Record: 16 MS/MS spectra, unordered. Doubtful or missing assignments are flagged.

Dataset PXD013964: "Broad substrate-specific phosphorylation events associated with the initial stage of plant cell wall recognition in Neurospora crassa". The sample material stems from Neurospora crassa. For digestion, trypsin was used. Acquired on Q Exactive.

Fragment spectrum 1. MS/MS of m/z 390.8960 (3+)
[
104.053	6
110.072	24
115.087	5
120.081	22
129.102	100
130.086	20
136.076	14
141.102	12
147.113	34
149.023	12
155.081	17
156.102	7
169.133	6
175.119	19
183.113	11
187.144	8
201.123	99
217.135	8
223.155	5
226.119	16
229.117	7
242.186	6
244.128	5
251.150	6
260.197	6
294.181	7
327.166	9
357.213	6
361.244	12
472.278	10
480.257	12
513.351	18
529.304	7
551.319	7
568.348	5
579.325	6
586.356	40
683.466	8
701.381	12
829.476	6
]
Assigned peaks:
  147.113 y1+ +K
  260.197 y2+ +L
  361.244 y3+ +T
  586.356 y5+ +PQ
  701.381 y6+ +D
  829.476 y7+ +K
  229.117 b2+ +DL
  129.102 y1-H2O+
  130.086 y1-NH3+
  242.186 y2-H2O+
  472.278 y4-NH3+
  568.348 y5-H2O+
  201.123 a2+
  327.166 int PQT
  357.213 int IKD
Suggested sequence: DLIKDPQTLK
Confidence in the match: very high, 99%
Not ruled out: none in contention
Elemental formula: C52H91N13O17 | Explained intensity: 58% | Source protein: Fumarylacetoacetate hydrolase (NCU07506, V5INW5) | Position in protein: 192-201 | Observed mass: 1169.666 Da | Order taken from the database: D1-L2, P6-Q7

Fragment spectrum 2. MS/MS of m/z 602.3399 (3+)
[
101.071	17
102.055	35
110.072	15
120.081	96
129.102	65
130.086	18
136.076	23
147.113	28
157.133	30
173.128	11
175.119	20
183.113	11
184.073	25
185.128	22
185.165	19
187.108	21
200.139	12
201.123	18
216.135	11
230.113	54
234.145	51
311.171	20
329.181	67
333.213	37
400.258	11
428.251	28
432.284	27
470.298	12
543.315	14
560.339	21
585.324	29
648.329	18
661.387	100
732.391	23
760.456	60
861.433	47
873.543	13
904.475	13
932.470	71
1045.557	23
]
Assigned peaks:
  147.113 y1+ +K
  234.145 y2+ +S
  333.213 y3+ +V
  432.284 y4+ +V
  560.339 y5+ +Q
  661.387 y6+ +T
  760.456 y7+ +V
  873.543 y8+ +L
  470.298 b4+
  585.324 b5+ +D
  732.391 b6+ +F
  861.433 b7+ +E
  932.470 b8+ +A
  1045.557 b9+ +L
  129.102 y1-H2O+
  130.086 y1-NH3+
  216.135 y2-H2O+
  543.315 y5-NH3+
  904.475 a8+
  157.133 int AL-CO
  173.128 int VT-CO
  183.113 int VT-H2O
  185.128 int AL
  187.108 int VS
  201.123 int VT
  230.113 int TQ
  311.171 int VTQ-H2O
  329.181 int VTQ
  428.251 int VTQV
  101.071 imm Q
  102.055 imm E
  120.081 imm F
Suggested sequence: KLLDDFEALVTQVVSK
Confidence in the match: very high, 99%
Not ruled out: none in contention
Elemental formula: C82H137N19O26 | Explained intensity: 88% | Source protein: Chromosome segregation protein Cse1 (NCU04104, Q1K6V2) | Position in protein: 386-401 | Observed mass: 1803.998 Da | Order taken from the database: K1-D4

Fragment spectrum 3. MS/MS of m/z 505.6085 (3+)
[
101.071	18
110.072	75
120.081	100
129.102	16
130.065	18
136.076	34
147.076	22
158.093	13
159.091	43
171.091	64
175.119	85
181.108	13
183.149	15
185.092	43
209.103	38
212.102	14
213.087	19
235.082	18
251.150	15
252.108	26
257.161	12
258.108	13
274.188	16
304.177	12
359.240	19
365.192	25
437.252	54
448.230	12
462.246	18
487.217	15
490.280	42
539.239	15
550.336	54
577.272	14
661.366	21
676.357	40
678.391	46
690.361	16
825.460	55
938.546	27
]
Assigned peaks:
  175.119 y1+ +R
  274.188 y2+ +V
  437.252 y3+ +Y
  550.336 y4+ +L
  678.391 y5+ +Q
  825.460 y6+ +F
  938.546 y7+ +L
  213.087 b2+ +DP
  577.272 b5+ +INH
  690.361 b6+ +L
  158.093 y1-NH3+
  257.161 y2-NH3+
  661.366 y5-NH3+
  185.092 a2+
  251.150 int HL
  252.108 int NH
  365.192 int INH
  462.246 int PINH
  101.071 imm Q
  110.072 imm H
  120.081 imm F
  136.076 imm Y
Suggested sequence: DPINHLFQLYVR
Confidence in the match: very high, 99%
Not ruled out: none in contention
Elemental formula: C71H107N19O18 | Explained intensity: 65% | Source protein: arginine--tRNA ligase (NCU08195, Q7S3P2) | Position in protein: 325-336 | Observed mass: 1513.804 Da | Order taken from the database: D1-P2, I3-H5

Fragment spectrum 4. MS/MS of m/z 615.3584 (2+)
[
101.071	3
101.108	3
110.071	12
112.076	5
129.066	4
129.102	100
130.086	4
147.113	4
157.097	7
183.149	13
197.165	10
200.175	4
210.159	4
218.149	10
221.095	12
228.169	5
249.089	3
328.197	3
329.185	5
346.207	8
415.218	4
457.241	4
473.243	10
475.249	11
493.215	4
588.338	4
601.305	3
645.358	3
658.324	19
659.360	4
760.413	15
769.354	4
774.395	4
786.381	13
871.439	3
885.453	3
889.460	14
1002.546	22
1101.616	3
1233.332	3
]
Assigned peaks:
  147.113 y1+ +K
  218.149 y2+ +A
  346.207 y3+ +Q
  475.249 y4+ +E
  588.338 y5+ +I
  659.360 y6+ +A
  760.413 y7+ +T
  889.460 y8+ +E
  1002.546 y9+ +I
  1101.616 y10+ +V
  228.169 b2+ +KV
  129.102 y1-H2O+
  130.086 y1-NH3+
  328.197 y3-H2O+
  329.185 y3-NH3+
  457.241 y4-H2O+
  871.439 y8-H2O+
  210.159 b2-H2O+
  101.108 a1+
  200.175 a2+
  415.218 int IETA
  101.071 imm Q
Suggested sequence: KVIETAIEQAK
Confidence in the match: very high, 99%
Not ruled out: none in contention
Elemental formula: C54H96N14O18 | Explained intensity: 64% | Source protein: RNA binding effector protein Scp160 (NCU03897, V5IM50) | Position in protein: 1191-1201 | Observed mass: 1228.702 Da | Order taken from the database: none

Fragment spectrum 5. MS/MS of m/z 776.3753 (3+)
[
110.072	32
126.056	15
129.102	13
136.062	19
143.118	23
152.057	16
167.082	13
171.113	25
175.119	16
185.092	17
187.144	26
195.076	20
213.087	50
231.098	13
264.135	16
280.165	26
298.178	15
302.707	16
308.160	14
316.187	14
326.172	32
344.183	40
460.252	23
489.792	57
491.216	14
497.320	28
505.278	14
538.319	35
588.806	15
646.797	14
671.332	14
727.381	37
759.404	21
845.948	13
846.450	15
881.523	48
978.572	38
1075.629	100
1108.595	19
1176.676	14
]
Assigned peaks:
  497.320 y4+
  881.523 y8+
  978.572 y9+ +P
  489.792 y9++
  1075.629 y10+ +P
  538.319 y10++
  1176.676 y11+ +T
  231.098 b2+ +[+42.0106]-ST
  344.183 b3+ +I
  491.216 b4+ +M[+15.9949]
  129.102 y1-H2O+
  213.087 b2-H2O+
  326.172 b3-H2O+
  316.187 a3+
  167.082 int PS-H2O
  185.092 int PS
  280.165 int TVP-H2O
  298.178 int TVP
  110.072 imm H
Suggested sequence: [+42.0106]-STIM[+15.9949]ASS[+79.9663]PTHTPPPSTVPRPK
Confidence in the match: low, 60%
Not ruled out: [+42.0106]-STIM[+15.9949]AS[+79.9663]SPTHTPPPSTVPRPK (very low, 15%); [+42.0106]-STIM[+15.9949]ASSPT[+79.9663]HTPPPSTVPRPK (very low, 10%)
These differ only in where the modification sits.
Source protein: Glc8 protein (NCU08859, V5ILS5) | Position in protein: 2-22 | Observed mass: 2326.104 Da

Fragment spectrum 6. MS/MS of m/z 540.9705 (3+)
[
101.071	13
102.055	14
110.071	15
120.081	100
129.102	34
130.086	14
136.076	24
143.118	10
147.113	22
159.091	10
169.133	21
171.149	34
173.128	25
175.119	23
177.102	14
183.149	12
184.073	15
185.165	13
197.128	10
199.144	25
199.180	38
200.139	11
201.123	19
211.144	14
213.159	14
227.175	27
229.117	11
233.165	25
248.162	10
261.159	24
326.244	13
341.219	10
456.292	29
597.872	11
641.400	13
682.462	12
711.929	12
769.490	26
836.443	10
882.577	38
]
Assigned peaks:
  147.113 y1+ +K
  248.162 y2+ +T
  836.443 y7+
  261.159 b2+ +FL
  129.102 y1-H2O+
  130.086 y1-NH3+
  233.165 a2+
  101.071 imm Q
  102.055 imm E
  120.081 imm F
Suggested sequence: FLLPVSQAEFQLTK
Confidence in the match: high, 90%
Not ruled out: none in contention
Elemental formula: C77H121N17O21 | Explained intensity: 33% | Source protein: Protein transport protein sec23 (sec23-1, Q9C284) | Position in protein: 233-246 | Observed mass: 1619.890 Da | Order taken from the database: F1-L2, L3-Q7, A8-L12

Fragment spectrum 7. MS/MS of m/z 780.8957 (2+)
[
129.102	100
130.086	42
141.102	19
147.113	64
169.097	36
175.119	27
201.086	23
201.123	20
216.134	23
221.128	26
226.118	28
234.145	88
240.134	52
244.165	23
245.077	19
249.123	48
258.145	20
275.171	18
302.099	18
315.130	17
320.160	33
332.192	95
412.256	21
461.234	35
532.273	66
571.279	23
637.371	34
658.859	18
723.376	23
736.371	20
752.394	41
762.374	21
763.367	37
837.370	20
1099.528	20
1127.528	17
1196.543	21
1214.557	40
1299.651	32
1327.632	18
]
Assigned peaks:
  147.113 y1+ +K
  234.145 y2+ +S
  658.859 y13++
  723.376 y14++ +E
  245.077 b2+ +DE
  302.099 b3+ +G
  571.279 b5+ +IR
  1127.528 b11+
  1214.557 b12+ +S
  1327.632 b13+ +L
  129.102 y1-H2O+
  130.086 y1-NH3+
  216.134 y2-H2O+
  1196.543 b12-H2O+
  1099.528 a11+
  1299.651 a13+
Suggested sequence: DEGIRPGTTAESLSK
Confidence in the match: very high, 99%
Not ruled out: none in contention
Elemental formula: C64H109N19O26 | Explained intensity: 42% | Source protein: 3-ketoacyl-CoA thiolase (NCU09646, Q7S277) | Position in protein: 237-251 | Observed mass: 1559.777 Da | Order taken from the database: I4-R5, P6-E11

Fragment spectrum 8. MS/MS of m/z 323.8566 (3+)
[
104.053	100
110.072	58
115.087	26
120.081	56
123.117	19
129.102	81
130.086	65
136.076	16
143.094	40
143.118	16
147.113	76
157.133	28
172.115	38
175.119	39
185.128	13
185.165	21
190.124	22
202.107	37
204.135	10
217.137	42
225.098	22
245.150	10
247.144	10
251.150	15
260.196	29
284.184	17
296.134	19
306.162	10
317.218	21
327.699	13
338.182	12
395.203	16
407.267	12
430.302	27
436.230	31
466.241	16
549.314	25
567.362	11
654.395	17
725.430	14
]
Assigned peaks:
  147.113 y1+ +K
  260.196 y2+ +I
  317.218 y3+ +G
  430.302 y4+ +L
  567.362 y5+ +H
  284.184 y5++
  654.395 y6+ +S
  327.699 y6++
  725.430 y7+ +A
  129.102 y1-H2O+
  130.086 y1-NH3+
  217.137 a2+
  157.133 int LA-CO
  185.128 int LA
  225.098 int SH
  251.150 int HL
  296.134 int ASH
  338.182 int SHL
  395.203 int SHLG
  104.053 imm M
  110.072 imm H
Suggested sequence: MLASHLGIK
Confidence in the match: very high, 99%
Not ruled out: none in contention
Elemental formula: C43H76N12O11S | Explained intensity: 60% | Source protein: Aminopeptidase (NCU02319, Q7S416) | Position in protein: 588-596 | Observed mass: 968.548 Da | Order taken from the database: M1-L2

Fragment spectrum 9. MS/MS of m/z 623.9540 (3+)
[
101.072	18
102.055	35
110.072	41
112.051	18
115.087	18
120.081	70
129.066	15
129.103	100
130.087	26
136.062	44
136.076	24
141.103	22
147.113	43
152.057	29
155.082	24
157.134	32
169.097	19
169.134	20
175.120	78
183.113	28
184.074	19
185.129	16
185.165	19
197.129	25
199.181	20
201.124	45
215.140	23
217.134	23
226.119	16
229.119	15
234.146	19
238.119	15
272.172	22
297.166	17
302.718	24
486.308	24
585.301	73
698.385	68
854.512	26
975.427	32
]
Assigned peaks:
  147.113 y1+ +K
  585.301 b5+
  698.385 b6+ +L
  129.103 y1-H2O+
  130.087 y1-NH3+
  975.427 y8-H3PO4+
  102.055 imm E
Suggested sequence: LRGEELVDS[+79.9663]EEEEKK
Confidence in the match: high, 90%
Not ruled out: none in contention
Elemental formula: C74H125N20O34P | Explained intensity: 30% | Source protein: G-patch domain-containing protein (NCU06950, Q7S0X4) | Position in protein: 303-317 | Observed mass: 1868.840 Da | Order taken from the database: L1-E5, V7-K14

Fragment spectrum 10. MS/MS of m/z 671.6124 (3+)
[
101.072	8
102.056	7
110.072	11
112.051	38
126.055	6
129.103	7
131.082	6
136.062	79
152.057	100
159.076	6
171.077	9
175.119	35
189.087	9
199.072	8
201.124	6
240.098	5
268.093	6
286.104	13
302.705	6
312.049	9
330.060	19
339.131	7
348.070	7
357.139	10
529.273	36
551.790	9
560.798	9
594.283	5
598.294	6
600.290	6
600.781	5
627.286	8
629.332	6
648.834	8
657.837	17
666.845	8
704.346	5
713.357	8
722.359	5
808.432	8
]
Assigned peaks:
  175.119 y1+ +R
  529.273 y5+
  598.294 y6-H3PO4+
  808.432 y8-H3PO4+
  666.845 y13-H3PO4++
  199.072 b2-H3PO4+
  286.104 b3-H3PO4+
  357.139 b4-H3PO4+
  102.056 a1+
  101.072 imm Q
  110.072 imm H
Suggested sequence: ES[+79.9663]SAQGHSSRPIS[+79.9663]PAADR
Confidence in the match: low, 40%
Not ruled out: ESS[+79.9663]AQGHSSRPIS[+79.9663]PAADR (low, 40%)
These differ only in where the modification sits.
Source protein: Cell division control protein 10 (NCU03515, Q1K4P2) | Position in protein: 306-323 | Observed mass: 2011.815 Da

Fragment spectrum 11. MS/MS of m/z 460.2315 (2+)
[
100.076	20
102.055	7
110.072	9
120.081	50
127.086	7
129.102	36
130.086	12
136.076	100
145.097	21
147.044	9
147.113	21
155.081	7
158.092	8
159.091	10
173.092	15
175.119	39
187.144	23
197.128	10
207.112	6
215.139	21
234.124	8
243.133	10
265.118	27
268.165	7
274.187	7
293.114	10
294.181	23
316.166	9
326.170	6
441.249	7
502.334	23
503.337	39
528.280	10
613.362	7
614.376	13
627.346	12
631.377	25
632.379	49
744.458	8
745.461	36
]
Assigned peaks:
  147.113 y1+ +K
  294.181 y2+ +F
  441.249 y3+ +F
  528.280 y4+ +S
  627.346 y5+ +V
  293.114 b2+ +YE
  129.102 y1-H2O+
  130.086 y1-NH3+
  265.118 a2+
  102.055 imm E
  120.081 imm F
  136.076 imm Y
Suggested sequence: YEVSFFK
Confidence in the match: very high, 99%
Not ruled out: none in contention
Elemental formula: C46H62N8O12 | Explained intensity: 41% | Source protein: D-isomer specific 2-hydroxyacid dehydrogenase (NCU11195, A7UVX7) | Position in protein: 47-53 | Observed mass: 918.448 Da | Order taken from the database: Y1-E2

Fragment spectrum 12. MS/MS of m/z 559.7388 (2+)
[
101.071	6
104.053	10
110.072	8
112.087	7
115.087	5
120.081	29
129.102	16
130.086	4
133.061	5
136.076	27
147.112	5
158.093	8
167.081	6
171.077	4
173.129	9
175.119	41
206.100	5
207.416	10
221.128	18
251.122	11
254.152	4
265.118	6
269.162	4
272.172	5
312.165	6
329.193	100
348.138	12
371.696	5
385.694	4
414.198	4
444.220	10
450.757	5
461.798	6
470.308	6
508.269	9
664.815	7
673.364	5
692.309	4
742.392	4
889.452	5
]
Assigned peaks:
  175.119 y1+ +R
  329.193 y3+ +PG
  444.220 y4+ +D
  673.364 y6+ +TK
  158.093 y1-NH3+
  312.165 y3-NH3+
  742.392 y7-H3PO4+
  371.696 y7-H3PO4++
  889.452 y8-H3PO4+
  348.138 b3-H3PO4+
  692.309 b6-H3PO4+
  251.122 a2+
  104.053 imm M
  112.087 imm R-NH3
  120.081 imm F
Suggested sequence: MFS[+79.9663]TKDPGR
Confidence in the match: very high, 98%
Not ruled out: none in contention
Elemental formula: C44H72N13O17PS | Explained intensity: 58% | Source protein: non-specific serine/threonine protein kinase (stk-5, Q7SBJ1) | Position in protein: 68-76 | Observed mass: 1117.463 Da | Order taken from the database: M1-S3, T4-K5, P7-G8

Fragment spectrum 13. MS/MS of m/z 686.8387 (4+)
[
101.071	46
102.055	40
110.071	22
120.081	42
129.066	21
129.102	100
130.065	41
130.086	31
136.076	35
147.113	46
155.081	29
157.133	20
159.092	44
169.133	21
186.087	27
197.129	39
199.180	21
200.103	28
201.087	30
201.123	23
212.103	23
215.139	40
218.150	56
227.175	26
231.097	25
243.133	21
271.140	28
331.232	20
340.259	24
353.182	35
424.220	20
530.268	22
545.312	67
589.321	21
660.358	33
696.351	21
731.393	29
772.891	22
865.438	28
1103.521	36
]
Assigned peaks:
  147.113 y1+ +K
  218.150 y2+ +A
  331.232 y3+ +I
  589.321 y5+ +EE
  660.358 y6+ +A
  731.393 y7+ +A
  1103.521 y10+ +DEQ
  772.891 y14++
  865.438 y16++ +GQ
  200.103 b2+ +QA
  271.140 b3+ +A
  129.102 y1-H2O+
  130.086 y1-NH3+
  201.123 y2-NH3+
  696.351 b7-H2O+
  101.071 a1+
  102.055 imm E
  159.092 imm W
Suggested sequence: QAALSWGATEGQAELKDEQAAEEIAK
Confidence in the match: high, 90%
Not ruled out: none in contention
Elemental formula: C117H186N32O44 | Explained intensity: 50% | Source protein: Hyaluronan/mRNA-binding protein domain-containing protein (NCU00225, Q7RZY6) | Position in protein: 126-151 | Observed mass: 2743.326 Da | Order taken from the database: Q1-A2, L4-E10, G11-Q12, A13-K16, D17-Q19

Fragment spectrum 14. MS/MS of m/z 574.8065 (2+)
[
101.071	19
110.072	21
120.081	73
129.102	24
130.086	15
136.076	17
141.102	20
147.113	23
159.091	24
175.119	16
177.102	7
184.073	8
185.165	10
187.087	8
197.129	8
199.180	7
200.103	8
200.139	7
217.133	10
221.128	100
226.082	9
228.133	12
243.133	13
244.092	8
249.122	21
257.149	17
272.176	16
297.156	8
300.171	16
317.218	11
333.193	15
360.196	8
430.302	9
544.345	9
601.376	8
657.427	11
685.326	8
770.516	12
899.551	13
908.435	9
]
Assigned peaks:
  147.113 y1+ +K
  333.193 y2+ +W
  244.092 b2+ +QD
  129.102 y1-H2O+
  130.086 y1-NH3+
  226.082 b2-H2O+
  685.326 b6-H2O+
  101.071 a1+
  120.081 imm F
  159.091 imm W
Suggested sequence: QDIFAQLWK
Confidence in the match: high, 90%
Not ruled out: none in contention
Elemental formula: C55H81N13O14 | Explained intensity: 33% | Source protein: EBDP2 (NCU00346, Q7RZL9) | Position in protein: 106-114 | Observed mass: 1147.598 Da | Order taken from the database: Q1-D2, I3-L7

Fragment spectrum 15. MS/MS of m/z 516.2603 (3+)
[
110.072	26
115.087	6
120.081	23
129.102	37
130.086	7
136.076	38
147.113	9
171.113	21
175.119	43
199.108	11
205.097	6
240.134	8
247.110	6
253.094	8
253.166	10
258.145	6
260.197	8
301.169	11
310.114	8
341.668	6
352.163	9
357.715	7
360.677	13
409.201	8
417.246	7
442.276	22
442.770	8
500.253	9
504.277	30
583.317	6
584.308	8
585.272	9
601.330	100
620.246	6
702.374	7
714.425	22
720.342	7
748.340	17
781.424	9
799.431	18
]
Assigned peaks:
  175.119 y1+ +R
  417.246 y3+ +LE
  504.277 y4+ +S
  601.330 y5+ +P
  301.169 y5++
  702.374 y6+ +T
  799.431 y7+ +P
  585.272 b5+
  748.340 b6+ +Y
  583.317 y5-H2O+
  584.308 y5-NH3+
  781.424 y7-H2O+
  720.342 a6+
  171.113 int PT-CO
  199.108 int PT
  253.094 int DH
  310.114 int DHG
  110.072 imm H
  120.081 imm F
  136.076 imm Y
Suggested sequence: KFDHGYPTPSLER
Confidence in the match: very high, 99%
Not ruled out: none in contention
Elemental formula: C70H103N19O21 | Explained intensity: 65% | Source protein: UDP-galactopyranose mutase (NCU01824, Q1K582) | Position in protein: 412-424 | Observed mass: 1545.759 Da | Order taken from the database: K1-G5, L11-E12

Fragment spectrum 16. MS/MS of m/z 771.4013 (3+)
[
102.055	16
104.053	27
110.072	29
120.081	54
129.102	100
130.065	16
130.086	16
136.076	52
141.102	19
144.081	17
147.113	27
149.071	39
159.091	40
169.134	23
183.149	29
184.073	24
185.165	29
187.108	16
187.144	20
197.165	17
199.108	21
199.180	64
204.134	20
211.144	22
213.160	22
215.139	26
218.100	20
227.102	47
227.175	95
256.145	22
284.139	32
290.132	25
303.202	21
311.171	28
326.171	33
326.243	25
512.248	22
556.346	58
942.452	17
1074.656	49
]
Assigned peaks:
  147.113 y1+ +K
  204.134 y2+ +G
  303.202 y3+ +V
  556.346 y6+ +PGV
  129.102 y1-H2O+
  130.086 y1-NH3+
  187.108 y2-NH3+
  290.132 a2+
  326.171 int PEV
  102.055 imm E
  104.053 imm M
  110.072 imm H
  136.076 imm Y
  159.091 imm W
Suggested sequence: WMPEVLAYLATHAASDPGVVGK
Confidence in the match: low, 60%
Not ruled out: none in contention
Observed mass: 2311.182 Da